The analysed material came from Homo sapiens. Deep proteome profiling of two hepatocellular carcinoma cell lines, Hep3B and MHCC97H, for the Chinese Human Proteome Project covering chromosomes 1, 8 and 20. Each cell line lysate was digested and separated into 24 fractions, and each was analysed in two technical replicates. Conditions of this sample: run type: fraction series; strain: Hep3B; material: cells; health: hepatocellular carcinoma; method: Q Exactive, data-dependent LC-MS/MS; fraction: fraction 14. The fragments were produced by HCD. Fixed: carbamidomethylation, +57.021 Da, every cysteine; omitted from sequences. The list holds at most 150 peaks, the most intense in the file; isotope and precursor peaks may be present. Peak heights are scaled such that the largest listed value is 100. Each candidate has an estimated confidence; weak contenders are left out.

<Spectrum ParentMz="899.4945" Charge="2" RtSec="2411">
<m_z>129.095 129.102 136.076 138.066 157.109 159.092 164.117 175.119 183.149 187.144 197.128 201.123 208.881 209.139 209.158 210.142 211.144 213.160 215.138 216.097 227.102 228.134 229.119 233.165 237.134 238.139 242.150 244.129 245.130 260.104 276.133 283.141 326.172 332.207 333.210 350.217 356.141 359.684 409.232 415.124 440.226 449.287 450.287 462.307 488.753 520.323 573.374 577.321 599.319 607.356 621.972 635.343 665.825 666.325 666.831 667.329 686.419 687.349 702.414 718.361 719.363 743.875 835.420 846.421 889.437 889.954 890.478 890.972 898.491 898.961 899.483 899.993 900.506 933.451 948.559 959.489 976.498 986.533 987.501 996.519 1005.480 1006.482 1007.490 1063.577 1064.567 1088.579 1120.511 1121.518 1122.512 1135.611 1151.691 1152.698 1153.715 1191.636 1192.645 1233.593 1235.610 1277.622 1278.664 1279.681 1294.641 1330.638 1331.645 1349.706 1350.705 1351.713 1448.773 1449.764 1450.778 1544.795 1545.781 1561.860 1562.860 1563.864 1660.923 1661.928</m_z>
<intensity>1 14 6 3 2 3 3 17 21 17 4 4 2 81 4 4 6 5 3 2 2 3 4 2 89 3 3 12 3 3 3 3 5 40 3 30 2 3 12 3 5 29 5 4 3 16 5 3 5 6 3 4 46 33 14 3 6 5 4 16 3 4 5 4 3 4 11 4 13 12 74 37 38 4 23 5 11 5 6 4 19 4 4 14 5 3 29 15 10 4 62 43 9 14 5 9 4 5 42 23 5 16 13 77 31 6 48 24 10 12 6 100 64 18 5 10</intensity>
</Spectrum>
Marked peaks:
175.119: y(1)
573.374: y(5)
702.414: y(6)
948.559: y(8)
1063.577: y(9)
1191.636: y(10)
1278.664: y(11)
1349.706: y(12)
1448.773: y(13)
1561.860: y(14)
1660.923: y(15)
237.134: b(2)
350.217: b(3)
449.287: b(4)
520.323: b(5)
607.356: b(6)
157.109: y(1)-H2O
332.207: b(3)-H2O
1294.641: b(12)-H2O
209.139: a(2)
201.123: internal VE-CO
213.160: internal VL
216.097: internal SQ
229.119: internal VE
210.142: a(2) isotope
238.139: b(2) isotope
333.210: b(3)-H2O isotope
450.287: b(4) isotope
1192.645: y(10) isotope
1350.705: y(12) isotope
1351.713: y(12) 2nd isotope
1449.764: y(13) isotope
1450.778: y(13) 2nd isotope
1562.860: y(14) isotope
1563.864: y(14) 2nd isotope
1661.928: y(15) isotope
Plausible peptides:
#1 HVLVASQDFVESVLVR, probability 99%
Modified residues: none; Matched intensity: 50%; Taxon: Homo sapiens